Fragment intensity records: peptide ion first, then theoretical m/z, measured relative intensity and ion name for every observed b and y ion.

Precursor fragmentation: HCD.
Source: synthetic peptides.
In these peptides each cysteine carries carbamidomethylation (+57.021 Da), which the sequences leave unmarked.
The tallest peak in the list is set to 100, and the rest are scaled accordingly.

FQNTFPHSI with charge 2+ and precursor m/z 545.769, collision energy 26
110.071 2 imm(H)
132.102 2 y1
219.134 7 y2
276.134 73 b2
356.193 11 y3
390.177 9 b3
436.706 5 b7²⁺
453.246 58 y4
472.235 11 y8²⁺
480.222 5 b8²⁺
491.225 6 b4
600.314 19 y5
638.293 3 b5
701.362 17 y6
735.346 1 b6
815.405 100 y7
872.405 3 b7
943.463 4 y8

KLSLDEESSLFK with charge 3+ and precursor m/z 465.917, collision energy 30
147.113 30 y1
242.186 15 b2
247.652 2 y4²⁺
279.168 3 b5²⁺
291.168 4 y5²⁺
294.181 69 y2
329.218 17 b3
343.690 1 b6²⁺
407.265 22 y3
420.211 1 y7²⁺
442.302 30 b4
451.727 1 b8²⁺
494.297 37 y4
557.329 61 b5
581.329 100 y5
686.372 38 b6
710.372 35 y6
815.415 11 b7
839.415 9 y7
902.447 1 b8
954.441 3 y8
989.479 2 b9

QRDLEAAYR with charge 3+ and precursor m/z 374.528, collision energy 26
175.119 22 y1
200.601 5 b3²⁺
205.113 5 y3²⁺
240.632 3 y4²⁺
257.143 3 b4²⁺
285.167 2 b2
321.664 3 b5²⁺
338.182 42 y2
400.194 38 b3
409.219 67 y3
480.257 100 y4
497.259 11 y8²⁺
513.278 39 b4
609.299 16 y5
642.321 31 b5
713.358 6 b6
722.383 1 y6

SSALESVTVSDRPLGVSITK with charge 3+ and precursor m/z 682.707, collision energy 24
147.113 9 y1
175.071 11 b2
246.108 27 b3
248.160 5 y2
359.193 17 b4
488.235 9 b5
586.835 13 y11²⁺
636.370 11 y12²⁺
674.336 18 b7
686.893 39 y13²⁺
736.428 22 y14²⁺
779.944 77 y15²⁺
844.465 100 y16²⁺
901.007 39 y17²⁺
936.525 34 y18²⁺